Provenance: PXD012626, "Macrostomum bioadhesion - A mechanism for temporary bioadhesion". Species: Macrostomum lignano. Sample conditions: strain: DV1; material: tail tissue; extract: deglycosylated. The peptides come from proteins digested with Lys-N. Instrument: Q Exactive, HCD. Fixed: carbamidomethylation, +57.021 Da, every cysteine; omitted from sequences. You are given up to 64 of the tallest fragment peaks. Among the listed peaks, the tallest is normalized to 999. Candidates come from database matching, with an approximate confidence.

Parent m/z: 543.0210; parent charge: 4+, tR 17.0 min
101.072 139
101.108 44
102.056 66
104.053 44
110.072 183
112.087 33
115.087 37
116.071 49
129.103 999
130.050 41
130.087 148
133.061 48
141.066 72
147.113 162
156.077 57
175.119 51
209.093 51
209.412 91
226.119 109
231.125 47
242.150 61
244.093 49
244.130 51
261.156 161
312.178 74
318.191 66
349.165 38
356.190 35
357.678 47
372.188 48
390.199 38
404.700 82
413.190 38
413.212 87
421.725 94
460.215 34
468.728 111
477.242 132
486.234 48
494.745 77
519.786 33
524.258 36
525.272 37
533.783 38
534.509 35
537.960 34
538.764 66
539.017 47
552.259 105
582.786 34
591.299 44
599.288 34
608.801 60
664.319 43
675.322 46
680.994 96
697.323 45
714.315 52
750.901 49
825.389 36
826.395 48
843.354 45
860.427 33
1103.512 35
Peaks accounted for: 147.113 y1 +K; 261.156 y2 +N; 390.199 y3 +E; 860.427 y8; 494.745 y9^2 +Q; 1103.512 y10 +D; 552.259 y10^2; 608.801 y11^2 +L; 680.994 y18^3; 356.190 b6^2; 413.212 b7^2 +N; 477.242 b8^2 +Q; 533.783 b9^2 +L; 591.299 b10^2 +D; 129.103 y1-H2O; 130.087 y1-NH3; 244.130 y2-NH3; 372.188 y3-H2O; 486.234 y9-NH3^2; 664.319 y12-NH3^2; 404.700 b7-NH3^2; 468.728 b8-NH3^2; 525.272 b9-NH3^2; 582.786 b10-NH3^2; 101.108 a1; 538.764 precursor-NH3^4; 242.150 int. QL; 244.093 int. DQ; 101.072 imm Q; 102.056 imm E; 104.053 imm M; 110.072 imm H; 112.087 imm R-NH3; 539.017 precursor-NH3^4 13C
Ranked matches:
* KHRASMNQLDQAARGDENK (very strong, 99%)
Mass error: +2.0 ppm; Intensity explained: 69%; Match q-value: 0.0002; Observed mass: 2168.055 Da